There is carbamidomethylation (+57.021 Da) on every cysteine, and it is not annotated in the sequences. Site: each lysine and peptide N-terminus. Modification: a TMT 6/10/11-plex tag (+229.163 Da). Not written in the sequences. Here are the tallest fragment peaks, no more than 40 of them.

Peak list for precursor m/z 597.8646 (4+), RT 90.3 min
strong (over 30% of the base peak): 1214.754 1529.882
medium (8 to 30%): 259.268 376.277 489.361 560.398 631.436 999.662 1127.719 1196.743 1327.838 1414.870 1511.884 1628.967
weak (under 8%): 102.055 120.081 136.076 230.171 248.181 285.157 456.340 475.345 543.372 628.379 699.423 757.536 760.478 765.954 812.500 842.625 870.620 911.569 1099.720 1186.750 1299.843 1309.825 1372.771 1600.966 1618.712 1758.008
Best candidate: KIGIEQSLSDVEAALK, high, 99%
PTMs: only the fixed ones; Molecular formula: C98[13C]12H189N22[15N]3O32; Monoisotopic mass: 2387.4244 Da; Error: +2.0 ppm; Bonds covered: 12 of 15; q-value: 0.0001; Source protein: UPF0180 protein YkuS (ykuS, O34783); Precursor neutral mass: 2387.429 Da; Residues the ladder does not order: K1-G3, D10-V11
Fragment assignments: 102.055 = immonium E, 230.171 = intact tag, 376.277 = y_1, 489.361 = y_2, 543.372 = y_3-NH3, 560.398 = y_3, 631.436 = y_4, 699.423 = b_9-NH3 2+, 757.536 = b_3, 760.478 = y_5, 842.625 = a_4, 870.620 = b_4, 999.662 = b_5, 1099.720 = a_6, 1127.719 = b_6, 1196.743 = b_7-H2O, 1214.754 = b_7, 1299.843 = a_8, 1309.825 = b_8-H2O, 1327.838 = b_8, 1414.870 = b_9, 1511.884 = b_10-H2O, 1600.966 = a_11, 1628.967 = b_11, 1758.008 = b_12

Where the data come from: Species of origin: Bacillus subtilis PY79. Sample conditions: strain: PY79; material: mature spores; extract: high pH reversed-phase peptide fraction; fraction: 5. The peptides result from digestion with trypsin. The mass spectrometer used for acquisition was Orbitrap Fusion.